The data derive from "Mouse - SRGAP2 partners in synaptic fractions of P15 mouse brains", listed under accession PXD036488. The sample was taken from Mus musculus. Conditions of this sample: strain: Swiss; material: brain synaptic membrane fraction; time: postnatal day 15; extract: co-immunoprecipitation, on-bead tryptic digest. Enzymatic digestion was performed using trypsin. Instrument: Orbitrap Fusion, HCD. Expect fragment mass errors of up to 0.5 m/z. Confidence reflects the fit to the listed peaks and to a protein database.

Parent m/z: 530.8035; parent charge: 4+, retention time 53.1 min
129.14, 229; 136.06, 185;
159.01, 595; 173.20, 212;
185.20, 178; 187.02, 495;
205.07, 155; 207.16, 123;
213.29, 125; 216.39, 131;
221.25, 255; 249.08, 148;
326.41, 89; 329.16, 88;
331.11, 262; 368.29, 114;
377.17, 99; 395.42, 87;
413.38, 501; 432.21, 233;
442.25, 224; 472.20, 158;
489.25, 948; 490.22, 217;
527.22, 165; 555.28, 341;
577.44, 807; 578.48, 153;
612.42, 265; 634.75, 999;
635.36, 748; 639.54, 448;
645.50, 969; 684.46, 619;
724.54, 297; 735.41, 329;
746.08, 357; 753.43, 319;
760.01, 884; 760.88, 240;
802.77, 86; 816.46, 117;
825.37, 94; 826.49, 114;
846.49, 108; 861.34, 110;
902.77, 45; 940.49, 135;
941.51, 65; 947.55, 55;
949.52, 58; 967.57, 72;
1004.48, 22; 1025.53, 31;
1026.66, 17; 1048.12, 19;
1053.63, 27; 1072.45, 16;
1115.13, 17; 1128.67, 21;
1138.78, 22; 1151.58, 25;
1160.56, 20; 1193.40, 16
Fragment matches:
  331.11 y3 +GVR
  432.21 y4 +T
  489.25 y5 +G
  940.49 y10
  577.44 y12^2 +GR
  634.75 y13^2 +D
  684.46 y14^2 +V
  612.42 y18^3
  645.50 y19^3 +V
  187.02 b2 +DA
  442.25 b4 +VR
  555.28 b5 +I
  753.43 b7 +PT
  377.17 b7^2
  639.54 b12^2
  724.54 b14^2 +GL
  760.01 b15^2 +A
  816.46 b16^2 +L
  472.20 y5-17
  825.37 y9-18
  826.49 y9-17
  949.52 b9-18
  159.01 a2
  735.41 y15^2 or b7-18
  490.22 y5 13C
  941.51 y10 13C
Candidates, best first:
1) DAVRIPTVDGRPGLALGTGVR [very strong]
Modified residues: none | Elemental formula: C91H158N30O28 | Error: -0.6 ppm | Explained intensity: 67% | Bonds covered: 14 of 20 | Source protein: NHS-like protein 3 (Nhsl3, A2A7S8) | Protein positions: 191-211 | Species: Mus musculus